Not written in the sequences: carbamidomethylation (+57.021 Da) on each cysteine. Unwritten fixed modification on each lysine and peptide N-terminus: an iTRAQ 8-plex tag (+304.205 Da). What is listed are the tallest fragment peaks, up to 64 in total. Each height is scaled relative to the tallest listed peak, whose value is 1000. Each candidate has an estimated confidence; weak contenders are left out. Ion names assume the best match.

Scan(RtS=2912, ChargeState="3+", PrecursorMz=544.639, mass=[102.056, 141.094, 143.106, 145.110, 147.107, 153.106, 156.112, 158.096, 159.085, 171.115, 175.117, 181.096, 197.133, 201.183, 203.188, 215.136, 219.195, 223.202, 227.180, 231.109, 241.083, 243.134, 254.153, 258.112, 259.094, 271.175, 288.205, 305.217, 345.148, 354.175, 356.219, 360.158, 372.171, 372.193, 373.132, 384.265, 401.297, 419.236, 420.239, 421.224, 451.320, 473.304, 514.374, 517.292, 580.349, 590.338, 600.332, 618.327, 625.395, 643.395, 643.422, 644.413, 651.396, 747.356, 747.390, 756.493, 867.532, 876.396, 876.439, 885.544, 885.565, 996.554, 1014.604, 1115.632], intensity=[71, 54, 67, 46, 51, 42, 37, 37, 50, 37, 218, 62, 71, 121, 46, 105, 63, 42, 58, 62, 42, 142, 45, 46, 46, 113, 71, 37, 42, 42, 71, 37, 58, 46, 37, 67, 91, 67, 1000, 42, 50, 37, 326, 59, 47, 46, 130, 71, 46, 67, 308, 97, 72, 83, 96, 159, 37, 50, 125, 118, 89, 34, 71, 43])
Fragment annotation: immonium E at 102.056, y_1 at 175.117, int(EE-H2O) at 241.083, int(EI) at 243.134, int(EE) at 259.094, y_2-NH3 at 271.175, y_2 at 288.205, int(IEI) at 356.219, y_3-NH3 at 384.265, b_1 at 420.239, y_4 at 514.374, b_2 at 517.292, a_3 at 590.338, b_3-H2O at 600.332, y_5-H2O at 625.395, y_5 at 643.422, b_4 at 747.390, y_6 at 756.493, y_7-H2O at 867.532, b_5 at 876.439, y_7 at 885.544, y_8-H2O at 996.554, y_9 at 1115.632
Matches:
1) DPTEEIEILLR 0.99
Modifications: only the fixed ones; Chemical formula: C65[13C]7H122N17[15N]O24; Monoisotopic mass: 1630.9085 Da; Matched intensity: 59%; Bonds covered: 8 of 10; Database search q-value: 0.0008; Protein match: Ribosomal protein S6 kinase (EIF1AX, A0ABI7VY58); Measured neutral mass: 1630.895 Da

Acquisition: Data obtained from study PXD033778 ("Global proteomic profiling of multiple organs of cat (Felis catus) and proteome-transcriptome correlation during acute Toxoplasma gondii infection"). The origin of the sample is Felis catus. Experimental condition: time: 7 days post-infection. Peptides were produced with trypsin as the protease. Instrument | TripleTOF 5600.